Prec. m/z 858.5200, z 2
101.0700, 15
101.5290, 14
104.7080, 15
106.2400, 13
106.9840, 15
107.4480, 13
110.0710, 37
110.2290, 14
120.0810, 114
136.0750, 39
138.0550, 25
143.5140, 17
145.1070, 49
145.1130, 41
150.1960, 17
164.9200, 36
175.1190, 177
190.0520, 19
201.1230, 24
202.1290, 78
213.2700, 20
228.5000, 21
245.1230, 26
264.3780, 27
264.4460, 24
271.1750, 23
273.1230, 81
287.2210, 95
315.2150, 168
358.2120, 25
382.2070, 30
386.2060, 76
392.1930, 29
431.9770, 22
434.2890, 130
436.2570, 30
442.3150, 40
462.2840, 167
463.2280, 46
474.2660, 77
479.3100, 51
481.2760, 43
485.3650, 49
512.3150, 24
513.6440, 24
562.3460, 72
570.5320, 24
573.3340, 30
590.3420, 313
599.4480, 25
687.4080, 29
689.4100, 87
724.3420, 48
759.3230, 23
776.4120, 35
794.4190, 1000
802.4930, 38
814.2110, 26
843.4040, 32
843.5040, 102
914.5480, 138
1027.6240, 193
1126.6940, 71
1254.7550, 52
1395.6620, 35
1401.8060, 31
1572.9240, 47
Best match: (itraq4)-GLFQVLAGGTVLQLR 0.99
Molecular formula: C76[13C]3H134N21[15N]O20
Calculated mass: 1715.0216 Da
Precursor error: +2.3 ppm
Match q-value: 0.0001
Protein: Complement C1q subcomponent subunit A (C1qa, P98086)
Neutral mass: 1715.025 Da
Residues the ladder does not order: G8-L14
Interpreted peaks:
| m/z | ion |
|---|---|
| 101.0700 | imm(Q) |
| 120.0810 | imm(F) |
| 175.1190 | y1 |
| 201.1230 | int. TV |
| 202.1290 | b1 |
| 271.1750 | y2-NH3 |
| 287.2210 | a2 |
| 315.2150 | b2 |
| 434.2890 | a3 |
| 462.2840 | b3 |
| 512.3150 | y4-NH3 |
| 562.3460 | a4 |
| 590.3420 | b4 |
| 689.4100 | b5 |
| 802.4930 | b6 |
| 843.5040 | y8 |
| 914.5480 | y9 |
| 1027.6240 | y10 |
| 1126.6940 | y11 |
| 1254.7550 | y12 |

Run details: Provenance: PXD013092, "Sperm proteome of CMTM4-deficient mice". Taxon: Mus musculus. Sample conditions: material: sperm; itraq mix: Cmtm4 knockout and wild type. For digestion, trypsin was used. Measurements were performed with Q Exactive as the instrument.